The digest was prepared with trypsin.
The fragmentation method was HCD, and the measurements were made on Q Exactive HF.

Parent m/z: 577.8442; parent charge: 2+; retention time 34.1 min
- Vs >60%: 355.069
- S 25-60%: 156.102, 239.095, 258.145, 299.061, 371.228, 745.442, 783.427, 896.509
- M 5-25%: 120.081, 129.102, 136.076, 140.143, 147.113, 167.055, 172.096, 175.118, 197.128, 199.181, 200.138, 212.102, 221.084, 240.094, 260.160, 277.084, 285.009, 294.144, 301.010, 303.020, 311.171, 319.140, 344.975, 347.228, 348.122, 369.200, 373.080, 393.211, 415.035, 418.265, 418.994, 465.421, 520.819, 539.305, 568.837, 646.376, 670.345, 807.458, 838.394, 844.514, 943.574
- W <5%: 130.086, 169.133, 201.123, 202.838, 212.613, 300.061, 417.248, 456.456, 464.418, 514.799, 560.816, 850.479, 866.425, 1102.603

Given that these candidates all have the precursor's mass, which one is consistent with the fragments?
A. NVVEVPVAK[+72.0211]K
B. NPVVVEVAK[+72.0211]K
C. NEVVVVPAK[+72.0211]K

NPVVVEVAK[+72.0211]K, choice B. The b and y ions that match come to 4 for A, 10 for B and 4 for C.

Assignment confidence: 90%
Peak assignments:
y1 147.11
y2 347.23
y3 418.27
y5 646.38
y6 745.44
y7 844.51
y8 943.57
y9^2 520.82
b2 212.10
b3 311.17
y1-H2O 129.10
y1-NH3 130.09
b3-NH3 294.14
b4-NH3 393.21
parent-H2O^2 568.84